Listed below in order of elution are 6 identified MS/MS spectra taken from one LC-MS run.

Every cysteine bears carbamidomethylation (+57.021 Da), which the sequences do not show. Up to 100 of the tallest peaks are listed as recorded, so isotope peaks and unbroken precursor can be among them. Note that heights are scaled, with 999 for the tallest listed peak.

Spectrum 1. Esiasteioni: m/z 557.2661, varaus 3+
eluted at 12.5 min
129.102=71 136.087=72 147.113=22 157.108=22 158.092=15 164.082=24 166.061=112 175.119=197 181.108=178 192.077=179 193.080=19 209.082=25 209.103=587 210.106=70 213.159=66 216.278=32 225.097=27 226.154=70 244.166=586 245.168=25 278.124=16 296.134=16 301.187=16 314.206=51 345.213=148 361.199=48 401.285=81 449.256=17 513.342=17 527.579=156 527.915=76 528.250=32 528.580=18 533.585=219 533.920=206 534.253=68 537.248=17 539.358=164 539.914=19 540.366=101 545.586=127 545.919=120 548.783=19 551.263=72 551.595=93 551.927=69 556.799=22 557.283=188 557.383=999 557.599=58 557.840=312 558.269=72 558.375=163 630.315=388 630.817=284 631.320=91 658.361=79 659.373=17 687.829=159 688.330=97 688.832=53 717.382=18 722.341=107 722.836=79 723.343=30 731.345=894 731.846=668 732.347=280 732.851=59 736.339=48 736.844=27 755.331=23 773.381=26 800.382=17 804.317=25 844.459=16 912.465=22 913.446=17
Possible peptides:
- AHSDGSWRDQQQVR	90%
Elemental formula: C68H104N26O24
Intensity explained: 52%
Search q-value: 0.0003
Peaks accounted for:
  731.35 y12^2
  731.85 y12^2 13C
  209.10 b2
  630.32 y10^2
  630.82 y10^2 13C
  732.35 y12^2 13C2
  533.59 y13^3
  533.92 y13^3 13C
  175.12 y1
  181.11 a2
  687.83 y11^2
  722.34 y12-H2O^2
  688.33 y11^2 13C
  551.60 precursor-H2O^3 13C
  631.32 y10^2 13C2
  658.36 y5
  551.26 precursor-H2O^3
  210.11 b2 13C
  551.93 precursor-H2O^3 13C2
  534.25 y13^3 13C2
  732.85 y12^2 13C3
  688.83 y11^2 13C2
  528.25 internal RDQQ
  225.10 internal HS
  912.47 y7-NH3
  157.11 y1-H2O
  296.13 b3
  278.12 b3-H2O
  158.09 y1-NH3

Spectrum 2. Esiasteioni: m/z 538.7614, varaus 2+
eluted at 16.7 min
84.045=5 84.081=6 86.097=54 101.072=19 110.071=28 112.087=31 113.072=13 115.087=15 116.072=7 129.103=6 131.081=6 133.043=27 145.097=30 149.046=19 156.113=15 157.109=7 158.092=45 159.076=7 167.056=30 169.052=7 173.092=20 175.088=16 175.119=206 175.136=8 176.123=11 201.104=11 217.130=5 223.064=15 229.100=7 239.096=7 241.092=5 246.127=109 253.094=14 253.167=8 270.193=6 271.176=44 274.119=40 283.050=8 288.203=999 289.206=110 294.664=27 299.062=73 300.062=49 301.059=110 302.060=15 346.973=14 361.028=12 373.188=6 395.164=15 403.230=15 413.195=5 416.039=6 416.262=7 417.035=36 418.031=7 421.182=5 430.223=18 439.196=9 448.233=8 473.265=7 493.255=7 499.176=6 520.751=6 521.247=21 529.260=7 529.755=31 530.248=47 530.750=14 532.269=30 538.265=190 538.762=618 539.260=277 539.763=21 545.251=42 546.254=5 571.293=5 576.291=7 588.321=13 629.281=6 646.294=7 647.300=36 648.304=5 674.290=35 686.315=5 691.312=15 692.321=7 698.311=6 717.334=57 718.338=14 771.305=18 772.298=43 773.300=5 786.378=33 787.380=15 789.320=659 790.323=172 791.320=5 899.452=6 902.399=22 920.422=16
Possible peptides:
- CLRDEDLR	99%
Elemental formula: C42H73N15O16S
Intensity explained: 78%
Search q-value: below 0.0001
Peaks accounted for:
  288.20 y2
  789.32 b6
  538.76 precursor^2
  539.26 precursor^2 13C
  175.12 y1
  790.32 b6 13C
  289.21 y2 13C
  246.13 a2
  86.10 L/I immonium
  530.25 precursor-NH3^2
  158.09 y1-NH3
  271.18 y2-NH3
  772.30 b6-NH3
  545.25 b4
  274.12 b2
  647.30 y5
  674.29 b5
  786.38 y6-NH3
  112.09 R-NH3 immonium
  529.76 precursor-H2O^2
  532.27 y4
  133.04 a1
  902.40 b7
  539.76 precursor^2 13C2
  771.31 b6-H2O
  430.22 b3
  395.16 b6^2
  403.23 y3
  787.38 y6-NH3 13C
  530.75 precursor-NH3^2 13C
  176.12 y1 13C
  646.29 a5
  157.11 y1-H2O
  270.19 y2-H2O
  899.45 y7-NH3
  84.05 E-H2O immonium
  648.30 y5 13C
  773.30 b6-NH3 13C
  546.25 b4 13C
  791.32 b6 13C2
  413.20 b3-NH3

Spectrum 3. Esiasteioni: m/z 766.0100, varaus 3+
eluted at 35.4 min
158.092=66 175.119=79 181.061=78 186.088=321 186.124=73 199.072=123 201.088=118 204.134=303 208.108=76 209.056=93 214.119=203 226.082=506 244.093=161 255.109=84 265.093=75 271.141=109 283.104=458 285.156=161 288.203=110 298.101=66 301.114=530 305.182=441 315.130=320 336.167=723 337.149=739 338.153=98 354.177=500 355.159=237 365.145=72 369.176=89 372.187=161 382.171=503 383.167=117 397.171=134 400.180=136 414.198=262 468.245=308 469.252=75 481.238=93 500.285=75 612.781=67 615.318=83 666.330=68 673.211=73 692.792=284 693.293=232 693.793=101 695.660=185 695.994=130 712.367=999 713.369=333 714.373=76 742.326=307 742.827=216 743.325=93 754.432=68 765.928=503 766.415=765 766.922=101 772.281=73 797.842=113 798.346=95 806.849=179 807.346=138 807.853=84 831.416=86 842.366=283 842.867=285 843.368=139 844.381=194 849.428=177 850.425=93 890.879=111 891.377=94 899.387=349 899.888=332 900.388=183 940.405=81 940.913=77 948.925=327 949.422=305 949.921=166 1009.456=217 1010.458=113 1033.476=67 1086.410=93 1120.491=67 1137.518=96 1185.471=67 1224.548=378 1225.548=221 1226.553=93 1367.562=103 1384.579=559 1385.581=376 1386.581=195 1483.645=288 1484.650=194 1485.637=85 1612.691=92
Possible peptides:
- ENGVVNAEVCSQCHPFYTGK	99%
Elemental formula: C97H146N28O33S2
Intensity explained: 71%
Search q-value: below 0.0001
Peaks accounted for:
  712.37 y6
  1384.58 y11
  301.11 b3
  226.08 b2-H2O
  382.17 b4-H2O
  283.10 b3-H2O
  305.18 y3
  1224.55 y10
  1385.58 y11 13C
  899.39 y15^2
  713.37 y6 13C
  899.89 y15^2 13C
  948.93 y16^2
  186.09 internal NA
  315.13 internal NAE
  468.25 y4
  742.33 y12^2
  949.42 y16^2 13C
  204.13 y2
  1483.65 y12
  842.87 y14^2 13C
  692.79 y11^2
  842.37 y14^2
  414.20 internal VNAE
  693.29 y11^2 13C
  1225.55 y10 13C
  1009.46 y8
  742.83 y12^2 13C
  214.12 internal VN
  1386.58 y11 13C2
  1484.65 y12 13C
  900.39 y15^2 13C2
  806.85 y13^2
  849.43 y7
  949.92 y16^2 13C2
  244.09 b2
  372.19 a4
  285.16 internal VNA
  843.37 y14^2 13C2
  807.35 y13^2 13C
  400.18 b4
  201.09 internal AE
  797.84 y13-H2O^2
  1010.46 y8 13C
  890.88 y15-NH3^2
  271.14 internal NGV
  1367.56 y11-NH3
  693.79 y11^2 13C2
  1137.52 y9
  798.35 y13-H2O^2 13C
  891.38 y15-NH3^2 13C
  1226.55 y10 13C2
  481.24 b5-H2O
  850.43 y7 13C
  743.33 y12^2 13C2
  1612.69 y13
  831.42 y7-H2O
  807.85 y13^2 13C2
  615.32 y5
  940.41 y16-NH3^2
  940.91 y16-NH3^2 13C
  714.37 y6 13C2
  469.25 y4 13C
  186.12 y2-H2O
  612.78 y10^2
  1120.49 y9-NH3
  158.09 internal NA-CO

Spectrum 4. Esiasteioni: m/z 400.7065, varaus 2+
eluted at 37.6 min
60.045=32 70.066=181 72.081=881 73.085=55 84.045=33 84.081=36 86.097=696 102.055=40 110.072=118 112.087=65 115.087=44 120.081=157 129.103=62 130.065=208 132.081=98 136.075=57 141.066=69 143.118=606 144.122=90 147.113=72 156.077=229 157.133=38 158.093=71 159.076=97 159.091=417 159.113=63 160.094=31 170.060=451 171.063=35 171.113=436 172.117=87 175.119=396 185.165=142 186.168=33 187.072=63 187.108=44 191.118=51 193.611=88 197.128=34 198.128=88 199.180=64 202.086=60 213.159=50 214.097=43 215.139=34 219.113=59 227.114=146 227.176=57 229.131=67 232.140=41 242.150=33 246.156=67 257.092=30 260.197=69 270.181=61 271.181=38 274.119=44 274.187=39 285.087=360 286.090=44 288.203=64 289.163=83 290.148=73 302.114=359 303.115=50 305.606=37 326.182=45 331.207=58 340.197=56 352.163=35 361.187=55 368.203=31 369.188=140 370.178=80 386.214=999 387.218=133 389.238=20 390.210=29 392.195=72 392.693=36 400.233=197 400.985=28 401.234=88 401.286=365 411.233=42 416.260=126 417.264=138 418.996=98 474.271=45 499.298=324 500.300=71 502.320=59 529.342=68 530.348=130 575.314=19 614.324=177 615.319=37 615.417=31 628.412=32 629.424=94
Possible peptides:
- WDIPGGR	99%
Elemental formula: C36H53N11O10
Intensity explained: 36%
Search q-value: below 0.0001
Peaks accounted for:
  386.21 y4
  86.10 L/I immonium
  159.09 W immonium
  175.12 y1
  302.11 b2
  499.30 y5
  70.07 P immonium
  614.32 y6
  369.19 y4-NH3
  387.22 y4 13C
  193.61 y4^2
  289.16 y3
  392.20 precursor-NH3^2
  158.09 y1-NH3
  500.30 y5 13C
  112.09 R-NH3 immonium
  303.12 b2 13C
  274.12 a2
  232.14 y2
  392.69 precursor-NH3^2 13C
  368.20 y4-H2O
  160.09 W immonium 13C

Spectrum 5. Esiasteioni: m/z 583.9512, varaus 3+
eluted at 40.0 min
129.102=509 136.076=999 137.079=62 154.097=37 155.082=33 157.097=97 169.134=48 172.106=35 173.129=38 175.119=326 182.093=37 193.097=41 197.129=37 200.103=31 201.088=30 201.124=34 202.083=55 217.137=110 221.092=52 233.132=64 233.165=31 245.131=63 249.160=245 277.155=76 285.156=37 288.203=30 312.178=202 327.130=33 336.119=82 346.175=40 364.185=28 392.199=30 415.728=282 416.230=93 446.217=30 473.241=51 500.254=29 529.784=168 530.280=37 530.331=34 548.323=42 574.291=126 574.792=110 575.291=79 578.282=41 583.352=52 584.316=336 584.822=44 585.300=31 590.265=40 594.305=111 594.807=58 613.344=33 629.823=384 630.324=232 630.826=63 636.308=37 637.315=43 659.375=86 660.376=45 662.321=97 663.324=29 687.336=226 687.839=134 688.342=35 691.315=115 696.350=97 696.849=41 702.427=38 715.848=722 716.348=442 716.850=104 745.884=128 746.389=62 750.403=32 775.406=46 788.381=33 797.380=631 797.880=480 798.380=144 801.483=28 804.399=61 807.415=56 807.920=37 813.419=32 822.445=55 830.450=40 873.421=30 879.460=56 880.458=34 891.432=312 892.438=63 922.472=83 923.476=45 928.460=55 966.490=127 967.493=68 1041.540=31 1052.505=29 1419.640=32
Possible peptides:
- GVYGDAEIDAELARDR	99%
Elemental formula: C73H116N22O28
Intensity explained: 60%
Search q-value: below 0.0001
Peaks accounted for:
  136.08 Y immonium
  715.85 y13^2
  797.38 y14^2
  129.10 a2
  797.88 y14^2 13C
  716.35 y13^2 13C
  629.82 y11^2
  175.12 y1
  415.73 y7^2
  630.32 y11^2 13C
  687.34 y12^2
  529.78 y9^2
  798.38 y14^2 13C2
  687.84 y12^2 13C
  594.31 y10^2
  716.85 y13^2 13C2
  157.10 b2
  416.23 y7^2 13C
  336.12 internal YGD
  630.83 y11^2 13C2
  137.08 Y immonium 13C
  594.81 y10^2 13C
  221.09 internal YG
  473.24 y8^2
  193.10 internal YG-CO
  578.28 precursor-NH3^3
  830.45 y7
  688.34 y12^2 13C2
  613.34 y5-NH3
  813.42 y7-NH3
  1041.54 y9-NH3
  201.09 internal AE
  500.25 y4-NH3

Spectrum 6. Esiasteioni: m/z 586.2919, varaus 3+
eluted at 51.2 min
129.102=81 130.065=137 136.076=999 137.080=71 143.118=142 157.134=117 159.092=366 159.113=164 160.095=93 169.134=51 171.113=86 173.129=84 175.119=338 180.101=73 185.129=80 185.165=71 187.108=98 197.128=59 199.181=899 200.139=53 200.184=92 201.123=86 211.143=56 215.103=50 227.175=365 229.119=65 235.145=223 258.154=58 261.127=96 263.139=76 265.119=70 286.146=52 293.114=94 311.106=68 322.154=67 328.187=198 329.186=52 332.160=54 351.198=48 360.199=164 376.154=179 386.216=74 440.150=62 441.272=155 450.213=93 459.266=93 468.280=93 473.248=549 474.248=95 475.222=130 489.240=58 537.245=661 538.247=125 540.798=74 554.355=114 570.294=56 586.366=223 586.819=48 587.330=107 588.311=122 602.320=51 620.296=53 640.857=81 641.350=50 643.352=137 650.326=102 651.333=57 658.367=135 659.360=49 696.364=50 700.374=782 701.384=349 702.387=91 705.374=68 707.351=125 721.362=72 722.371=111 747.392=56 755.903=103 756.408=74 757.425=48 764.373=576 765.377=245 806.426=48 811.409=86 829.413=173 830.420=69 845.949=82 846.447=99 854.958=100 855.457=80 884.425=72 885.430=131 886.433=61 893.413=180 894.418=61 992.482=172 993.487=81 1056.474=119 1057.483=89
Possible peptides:
- LIVDLM(ox)YEGGISQM(ox)R	99%
Elemental formula: C75H125N19O25S2
Intensity explained: 61%
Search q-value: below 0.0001
Peaks accounted for:
  136.08 Y immonium
  199.18 a2
  700.37 y7-CH4SO
  537.25 y4
  764.37 y7
  473.25 y4-CH4SO
  227.18 b2
  701.38 y7-CH4SO 13C
  175.12 y1
  765.38 y7 13C
  328.19 internal IVD
  893.41 y8
  376.15 internal DLM(ox)
  829.41 y8-CH4SO
  992.48 y9-CH4SO
  441.27 b4
  643.35 y6-CH4SO
  475.22 internal VDLM(ox)
  707.35 y6
  538.25 y4 13C
  1056.47 y9
  554.36 b5
  650.33 y5
  846.45 b7-H2O
  474.25 y4-CH4SO 13C
  450.21 y3
  200.18 a2 13C
  702.39 y7-CH4SO 13C2
  1057.48 y9 13C
  993.49 y9-CH4SO 13C
  386.22 y3-CH4SO
  137.08 Y immonium 13C
  830.42 y8-CH4SO 13C
  322.15 y2
  440.15 internal M(ox)YE
  894.42 y8 13C
  258.15 y2-CH4SO
  651.33 y5 13C

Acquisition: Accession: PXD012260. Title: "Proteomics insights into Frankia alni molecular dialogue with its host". The sample is from Frankia alni ACN14a. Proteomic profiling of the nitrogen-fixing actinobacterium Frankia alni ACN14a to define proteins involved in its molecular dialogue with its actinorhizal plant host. Recorded for this sample: strain: ACN14a. Protease used: trypsin. Instrument: Q Exactive.